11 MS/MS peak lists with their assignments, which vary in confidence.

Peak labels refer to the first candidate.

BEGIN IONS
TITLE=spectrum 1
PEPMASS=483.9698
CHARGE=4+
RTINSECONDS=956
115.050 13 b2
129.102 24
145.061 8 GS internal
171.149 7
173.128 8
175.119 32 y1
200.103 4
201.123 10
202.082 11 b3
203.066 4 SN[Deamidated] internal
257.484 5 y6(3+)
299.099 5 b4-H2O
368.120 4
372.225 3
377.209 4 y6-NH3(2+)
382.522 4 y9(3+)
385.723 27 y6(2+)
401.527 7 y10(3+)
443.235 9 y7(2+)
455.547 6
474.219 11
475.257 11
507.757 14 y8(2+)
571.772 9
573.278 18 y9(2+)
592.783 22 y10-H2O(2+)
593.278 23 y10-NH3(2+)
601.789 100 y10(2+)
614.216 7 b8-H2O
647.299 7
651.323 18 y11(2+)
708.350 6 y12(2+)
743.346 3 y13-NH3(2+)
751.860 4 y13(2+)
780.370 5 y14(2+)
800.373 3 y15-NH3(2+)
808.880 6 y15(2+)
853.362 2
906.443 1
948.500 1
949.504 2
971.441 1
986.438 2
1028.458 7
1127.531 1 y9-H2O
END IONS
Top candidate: GGSN[Deamidated]GGSNVGMEDGERPRR (80%); else GGSNGGSNVGMEDGERPRR isolated at M+1 (5%)
Either deamidation, or the instrument picked a heavier isotope.
Source protein: Protein PRRC2A (PRRC2A, P48634); Organism: Homo sapiens; Observed mass: 1931.850 Da

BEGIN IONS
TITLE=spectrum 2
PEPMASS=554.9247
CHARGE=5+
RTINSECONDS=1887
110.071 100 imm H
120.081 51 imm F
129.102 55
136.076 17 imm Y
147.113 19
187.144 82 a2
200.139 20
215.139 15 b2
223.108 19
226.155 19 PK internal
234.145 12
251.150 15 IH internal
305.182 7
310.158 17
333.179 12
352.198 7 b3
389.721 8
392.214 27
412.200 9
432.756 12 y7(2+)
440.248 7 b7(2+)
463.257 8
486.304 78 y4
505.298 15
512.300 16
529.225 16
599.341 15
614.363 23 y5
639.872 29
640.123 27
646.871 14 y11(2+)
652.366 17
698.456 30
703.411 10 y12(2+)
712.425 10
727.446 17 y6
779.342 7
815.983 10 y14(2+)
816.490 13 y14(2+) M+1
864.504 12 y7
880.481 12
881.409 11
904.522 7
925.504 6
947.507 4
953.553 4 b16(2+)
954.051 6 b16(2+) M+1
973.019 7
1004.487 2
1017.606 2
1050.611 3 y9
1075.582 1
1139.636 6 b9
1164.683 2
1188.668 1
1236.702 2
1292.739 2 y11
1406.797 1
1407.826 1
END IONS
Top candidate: TIHKYVHLFPKLELSVHLQPITR isolated at M+1 (99%)
Intensity explained: 53%; Source protein: U5 small nuclear ribonucleoprotein 200 kDa helicase (SNRNP200, O75643); Organism: Homo sapiens; Observed mass: 2769.587 Da (M+1 peak)

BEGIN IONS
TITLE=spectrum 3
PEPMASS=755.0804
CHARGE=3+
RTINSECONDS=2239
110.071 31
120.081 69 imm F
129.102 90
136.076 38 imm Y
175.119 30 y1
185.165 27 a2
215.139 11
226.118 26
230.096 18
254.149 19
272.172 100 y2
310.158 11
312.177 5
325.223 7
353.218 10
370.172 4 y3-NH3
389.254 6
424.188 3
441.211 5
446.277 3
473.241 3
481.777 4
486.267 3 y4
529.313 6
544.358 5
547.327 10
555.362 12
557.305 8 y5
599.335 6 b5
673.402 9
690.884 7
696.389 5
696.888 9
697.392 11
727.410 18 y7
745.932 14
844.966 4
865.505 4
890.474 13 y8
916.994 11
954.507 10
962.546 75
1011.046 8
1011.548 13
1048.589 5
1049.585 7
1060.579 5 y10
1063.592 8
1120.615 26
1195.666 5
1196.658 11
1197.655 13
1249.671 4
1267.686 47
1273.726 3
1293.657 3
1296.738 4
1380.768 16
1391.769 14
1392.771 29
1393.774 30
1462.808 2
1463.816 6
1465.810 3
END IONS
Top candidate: VIEKEIKDVFAVYGIAVDPR isolated at M+2 (85%)
Intensity explained: 31%; Source protein: DNA-directed RNA polymerase I subunit RPA1 (POLR1A, O95602); Organism: Homo sapiens; Observed mass: 2262.219 Da (M+2 peak)

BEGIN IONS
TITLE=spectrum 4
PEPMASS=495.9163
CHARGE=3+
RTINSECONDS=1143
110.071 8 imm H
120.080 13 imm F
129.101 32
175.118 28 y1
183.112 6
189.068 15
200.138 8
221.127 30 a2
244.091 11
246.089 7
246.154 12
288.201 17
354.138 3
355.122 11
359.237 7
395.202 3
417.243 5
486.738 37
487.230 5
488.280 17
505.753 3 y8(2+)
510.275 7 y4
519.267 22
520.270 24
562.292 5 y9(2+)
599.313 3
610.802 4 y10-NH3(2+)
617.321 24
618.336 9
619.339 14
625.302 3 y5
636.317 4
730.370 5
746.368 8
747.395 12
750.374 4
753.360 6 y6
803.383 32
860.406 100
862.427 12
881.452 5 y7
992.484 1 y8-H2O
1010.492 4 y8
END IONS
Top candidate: TFNLEKQN[Deamidated]HTPR (95%)
Intensity explained: 20%; Source protein: Non-POU domain-containing octamer-binding protein (NONO, Q15233); Organism: Homo sapiens; Observed mass: 1484.727 Da

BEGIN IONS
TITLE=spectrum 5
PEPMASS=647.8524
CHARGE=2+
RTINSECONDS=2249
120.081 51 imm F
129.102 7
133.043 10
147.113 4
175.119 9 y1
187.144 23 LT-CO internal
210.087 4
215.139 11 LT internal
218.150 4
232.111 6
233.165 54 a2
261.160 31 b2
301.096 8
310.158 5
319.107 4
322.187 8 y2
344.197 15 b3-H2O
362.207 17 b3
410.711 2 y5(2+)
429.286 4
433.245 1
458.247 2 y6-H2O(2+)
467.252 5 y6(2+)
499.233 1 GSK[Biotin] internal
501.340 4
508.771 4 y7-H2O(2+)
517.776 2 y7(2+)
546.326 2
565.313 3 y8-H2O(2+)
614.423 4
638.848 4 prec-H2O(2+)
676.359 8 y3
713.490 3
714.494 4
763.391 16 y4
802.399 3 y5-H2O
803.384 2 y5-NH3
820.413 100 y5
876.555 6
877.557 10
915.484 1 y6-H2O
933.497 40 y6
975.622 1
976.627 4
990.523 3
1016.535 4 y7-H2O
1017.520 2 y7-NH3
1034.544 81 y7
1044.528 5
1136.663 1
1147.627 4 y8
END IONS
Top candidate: FLTLGSK[Biotin]FR (90%)
Intensity explained: 83%; Observed mass: 1293.690 Da

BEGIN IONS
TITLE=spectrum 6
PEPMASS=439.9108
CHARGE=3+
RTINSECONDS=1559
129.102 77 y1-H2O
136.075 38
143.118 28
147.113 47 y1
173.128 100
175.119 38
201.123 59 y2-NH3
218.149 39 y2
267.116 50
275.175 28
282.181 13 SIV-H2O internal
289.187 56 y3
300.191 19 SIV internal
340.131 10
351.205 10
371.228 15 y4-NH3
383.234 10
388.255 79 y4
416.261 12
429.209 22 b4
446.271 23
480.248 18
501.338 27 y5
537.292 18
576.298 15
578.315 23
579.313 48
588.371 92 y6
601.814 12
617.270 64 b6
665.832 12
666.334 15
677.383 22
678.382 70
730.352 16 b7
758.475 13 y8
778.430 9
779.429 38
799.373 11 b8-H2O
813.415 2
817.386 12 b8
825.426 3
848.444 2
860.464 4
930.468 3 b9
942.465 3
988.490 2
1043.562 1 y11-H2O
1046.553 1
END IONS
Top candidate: KQN[Deamidated]GMGLSIVAAK (90%); else KQ[Deamidated]NGMGLSIVAAK (5%)
The doubt is over which residue is modified.
Intensity explained: 50%; Source protein: Afadin (AFDN, P55196); Organism: Homo sapiens; Observed mass: 1316.711 Da

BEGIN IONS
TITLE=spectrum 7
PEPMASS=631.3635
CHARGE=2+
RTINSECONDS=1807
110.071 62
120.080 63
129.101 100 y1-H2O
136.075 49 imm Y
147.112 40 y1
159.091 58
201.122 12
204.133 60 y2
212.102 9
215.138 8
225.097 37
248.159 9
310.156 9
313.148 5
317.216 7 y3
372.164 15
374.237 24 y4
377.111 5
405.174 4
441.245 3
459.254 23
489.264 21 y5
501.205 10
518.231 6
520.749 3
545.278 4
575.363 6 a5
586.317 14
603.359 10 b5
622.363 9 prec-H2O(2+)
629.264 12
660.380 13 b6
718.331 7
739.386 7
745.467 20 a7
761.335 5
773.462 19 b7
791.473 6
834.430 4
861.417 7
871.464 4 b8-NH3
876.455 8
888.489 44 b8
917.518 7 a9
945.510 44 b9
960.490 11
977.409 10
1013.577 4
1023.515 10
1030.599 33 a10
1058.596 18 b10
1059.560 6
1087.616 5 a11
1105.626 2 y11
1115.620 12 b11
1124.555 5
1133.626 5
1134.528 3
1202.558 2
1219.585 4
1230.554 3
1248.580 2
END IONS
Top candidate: RYGLIGLN[Deamidated]GIGK (99%)
Intensity explained: 53%; Source protein: ATP-binding cassette sub-family F member 2 (ABCF2, Q9UG63); Organism: Homo sapiens; Observed mass: 1260.712 Da

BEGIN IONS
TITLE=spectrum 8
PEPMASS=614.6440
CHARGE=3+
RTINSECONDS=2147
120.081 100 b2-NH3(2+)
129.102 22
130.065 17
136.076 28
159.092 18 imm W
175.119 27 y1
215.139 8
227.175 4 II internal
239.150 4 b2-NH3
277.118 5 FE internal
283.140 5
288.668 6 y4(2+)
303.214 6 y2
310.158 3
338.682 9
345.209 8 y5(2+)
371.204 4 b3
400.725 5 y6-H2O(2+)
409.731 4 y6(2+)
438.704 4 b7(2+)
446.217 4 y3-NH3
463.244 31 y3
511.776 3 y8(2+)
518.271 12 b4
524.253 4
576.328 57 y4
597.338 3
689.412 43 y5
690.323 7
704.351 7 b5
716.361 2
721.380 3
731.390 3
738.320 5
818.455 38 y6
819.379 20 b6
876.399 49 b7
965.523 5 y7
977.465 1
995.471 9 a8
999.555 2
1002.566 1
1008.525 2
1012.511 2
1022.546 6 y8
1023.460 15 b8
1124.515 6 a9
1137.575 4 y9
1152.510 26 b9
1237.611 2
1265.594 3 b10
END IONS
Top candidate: VRDFWDGFEIIC[Carbamidomethyl]KR isolated at M+1 (99%)
Intensity explained: 80%; Source protein: Lysine-specific demethylase 3B (KDM3B, Q7LBC6); Organism: Homo sapiens; Observed mass: 1840.910 Da (M+1 peak)

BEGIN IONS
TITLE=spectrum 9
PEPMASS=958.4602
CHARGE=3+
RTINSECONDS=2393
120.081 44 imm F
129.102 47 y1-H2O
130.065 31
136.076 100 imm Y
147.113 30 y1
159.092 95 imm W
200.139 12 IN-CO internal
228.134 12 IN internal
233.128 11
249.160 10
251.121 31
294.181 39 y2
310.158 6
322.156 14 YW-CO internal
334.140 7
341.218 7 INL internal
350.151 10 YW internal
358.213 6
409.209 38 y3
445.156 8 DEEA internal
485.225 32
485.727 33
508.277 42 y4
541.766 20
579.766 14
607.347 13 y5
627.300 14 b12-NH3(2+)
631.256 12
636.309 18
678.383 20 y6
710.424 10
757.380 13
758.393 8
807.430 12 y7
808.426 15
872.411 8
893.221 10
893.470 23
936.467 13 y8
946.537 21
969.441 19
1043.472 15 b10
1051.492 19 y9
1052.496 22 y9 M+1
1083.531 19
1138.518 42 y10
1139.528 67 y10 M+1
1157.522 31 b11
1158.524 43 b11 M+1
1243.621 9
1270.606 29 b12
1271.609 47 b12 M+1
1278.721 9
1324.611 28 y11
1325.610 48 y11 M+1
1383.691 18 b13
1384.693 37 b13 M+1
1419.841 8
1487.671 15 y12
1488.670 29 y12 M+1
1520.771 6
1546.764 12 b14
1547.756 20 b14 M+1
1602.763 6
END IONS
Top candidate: STPASYHADINLLYWSDEEAVVDFK isolated at M+3 (95%)
Intensity explained: 72%; Source protein: DNA (cytosine-5)-methyltransferase 1 (DNMT1, P26358); Organism: Homo sapiens; Observed mass: 2872.359 Da (M+3 peak)

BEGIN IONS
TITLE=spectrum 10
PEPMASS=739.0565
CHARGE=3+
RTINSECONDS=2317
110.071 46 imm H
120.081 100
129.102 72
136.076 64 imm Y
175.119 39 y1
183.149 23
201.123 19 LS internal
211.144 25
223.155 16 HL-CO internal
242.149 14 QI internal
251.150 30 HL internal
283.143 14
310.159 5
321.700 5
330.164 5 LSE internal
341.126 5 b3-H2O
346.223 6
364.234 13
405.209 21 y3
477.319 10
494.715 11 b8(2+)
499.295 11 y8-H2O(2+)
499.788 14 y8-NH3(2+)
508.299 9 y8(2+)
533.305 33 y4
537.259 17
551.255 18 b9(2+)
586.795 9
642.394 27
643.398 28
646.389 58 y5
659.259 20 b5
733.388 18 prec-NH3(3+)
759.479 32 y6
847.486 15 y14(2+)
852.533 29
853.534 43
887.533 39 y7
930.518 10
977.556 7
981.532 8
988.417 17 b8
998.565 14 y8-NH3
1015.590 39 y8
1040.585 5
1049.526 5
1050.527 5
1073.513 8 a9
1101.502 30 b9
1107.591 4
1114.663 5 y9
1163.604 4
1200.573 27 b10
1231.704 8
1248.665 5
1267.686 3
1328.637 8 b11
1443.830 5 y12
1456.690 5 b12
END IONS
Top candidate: C[Pyro-carbamidomethyl]KSYHLSELVQQILKTER (70%)
Observed mass: 2214.148 Da

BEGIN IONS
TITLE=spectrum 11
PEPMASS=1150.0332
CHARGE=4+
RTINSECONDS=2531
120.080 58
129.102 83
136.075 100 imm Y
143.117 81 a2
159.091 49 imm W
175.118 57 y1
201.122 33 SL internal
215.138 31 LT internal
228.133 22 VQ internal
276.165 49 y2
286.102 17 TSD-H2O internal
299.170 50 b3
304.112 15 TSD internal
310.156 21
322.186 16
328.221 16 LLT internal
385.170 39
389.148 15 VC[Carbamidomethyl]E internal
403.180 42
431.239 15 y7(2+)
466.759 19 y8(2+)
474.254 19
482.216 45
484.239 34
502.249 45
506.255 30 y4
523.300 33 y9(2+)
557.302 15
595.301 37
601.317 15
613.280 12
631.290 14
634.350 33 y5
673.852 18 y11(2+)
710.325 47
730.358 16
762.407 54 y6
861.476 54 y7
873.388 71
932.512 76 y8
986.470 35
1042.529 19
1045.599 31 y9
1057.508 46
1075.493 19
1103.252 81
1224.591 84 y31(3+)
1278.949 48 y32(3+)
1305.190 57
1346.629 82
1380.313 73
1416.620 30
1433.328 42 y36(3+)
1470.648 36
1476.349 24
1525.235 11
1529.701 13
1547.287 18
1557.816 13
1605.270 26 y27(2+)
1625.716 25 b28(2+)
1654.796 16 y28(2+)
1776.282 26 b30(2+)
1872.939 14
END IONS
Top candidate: AVQC[Carbamidomethyl]TSDYPEHVC[Carbamidomethyl]EVLLTMERTEGSLEDWDIAVQKTETR isolated at M+1 (90%)
Intensity explained: 49%; Source protein: Spliceosome associated factor 3, U4/U6 recycling protein (SART3, Q15020); Organism: Homo sapiens; Observed mass: 4596.104 Da (M+1 peak)

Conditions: The biological material was derived from Homo sapiens. Peptides were produced with trypsin as the protease. Fragmented using HCD.